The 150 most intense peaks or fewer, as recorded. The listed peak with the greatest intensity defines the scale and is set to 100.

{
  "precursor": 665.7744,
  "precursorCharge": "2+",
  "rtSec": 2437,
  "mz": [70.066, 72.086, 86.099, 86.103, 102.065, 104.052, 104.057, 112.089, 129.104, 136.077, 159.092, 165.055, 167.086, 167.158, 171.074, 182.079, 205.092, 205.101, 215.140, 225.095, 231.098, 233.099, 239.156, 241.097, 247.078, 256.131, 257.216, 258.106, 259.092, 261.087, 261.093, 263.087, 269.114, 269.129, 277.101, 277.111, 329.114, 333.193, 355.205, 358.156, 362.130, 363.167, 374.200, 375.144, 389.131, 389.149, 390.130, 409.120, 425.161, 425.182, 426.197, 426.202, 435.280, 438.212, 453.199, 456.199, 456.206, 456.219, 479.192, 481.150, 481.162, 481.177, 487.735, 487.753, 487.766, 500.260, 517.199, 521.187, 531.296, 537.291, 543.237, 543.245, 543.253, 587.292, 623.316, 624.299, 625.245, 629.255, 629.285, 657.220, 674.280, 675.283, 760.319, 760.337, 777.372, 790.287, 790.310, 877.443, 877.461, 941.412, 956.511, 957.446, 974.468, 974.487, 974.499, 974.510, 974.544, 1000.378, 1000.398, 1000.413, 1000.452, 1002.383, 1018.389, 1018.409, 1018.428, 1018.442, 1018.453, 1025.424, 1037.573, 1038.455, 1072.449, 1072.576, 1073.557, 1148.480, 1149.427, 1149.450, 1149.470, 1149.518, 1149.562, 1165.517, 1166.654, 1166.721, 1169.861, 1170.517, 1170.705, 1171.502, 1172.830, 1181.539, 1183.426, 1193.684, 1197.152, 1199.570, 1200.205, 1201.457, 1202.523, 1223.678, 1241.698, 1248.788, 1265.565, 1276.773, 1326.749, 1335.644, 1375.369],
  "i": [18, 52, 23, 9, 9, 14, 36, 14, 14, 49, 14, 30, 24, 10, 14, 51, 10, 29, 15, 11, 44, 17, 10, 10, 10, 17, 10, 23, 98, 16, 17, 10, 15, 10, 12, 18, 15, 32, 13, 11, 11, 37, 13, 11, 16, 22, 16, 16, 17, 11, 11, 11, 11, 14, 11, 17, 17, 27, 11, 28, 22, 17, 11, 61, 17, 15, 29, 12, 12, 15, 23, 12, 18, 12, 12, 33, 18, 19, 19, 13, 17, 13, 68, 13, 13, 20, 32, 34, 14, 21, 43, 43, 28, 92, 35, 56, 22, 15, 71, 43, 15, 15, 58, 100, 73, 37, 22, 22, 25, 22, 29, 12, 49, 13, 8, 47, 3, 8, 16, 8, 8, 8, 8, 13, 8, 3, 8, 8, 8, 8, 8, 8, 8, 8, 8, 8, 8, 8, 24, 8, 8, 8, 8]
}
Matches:
1) EEMERDLDMY - 98%
PTMs: none | Calculated mass: 1329.5217 Da | Precursor mass error: +9.4 ppm | Share of listed intensity explained: 20% | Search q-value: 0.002 | Protein: Dynamin-binding protein (DNMBP, Q6XZF7) | Location: 699-708 | Organism: Homo sapiens | Precursor neutral mass: 1329.534 Da | Order not shown by the fragments: E4-D6, L7-D8
Marked peaks: 86.099 [Imm-L/I]; 104.052 [Imm-M]; 136.077 [Imm-Y]; 182.079 [y(1)]; 231.098 [a(2)]; 259.092 [b(2)]; 362.130 [a(3)]; 390.130 [b(3)]; 790.310 [b(6)]; 941.412 [y(7)]; 1000.398 [b(8)-H2O]; 1018.409 [b(8)]; 1072.449 [y(8)]; 1149.450 [b(9)]

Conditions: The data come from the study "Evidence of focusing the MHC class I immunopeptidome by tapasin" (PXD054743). The sample material stems from Homo sapiens. Experimental condition: strain: LCL 721.220; material: B-lymphoblast cell line; genotype: HLA-B*44:02 with tapasin; extract: MHC class I immunoaffinity purified peptides, acid eluted; fraction: 5. Sample preparation did not include digestion with a protease. Instrument for these spectra: TripleTOF 5600.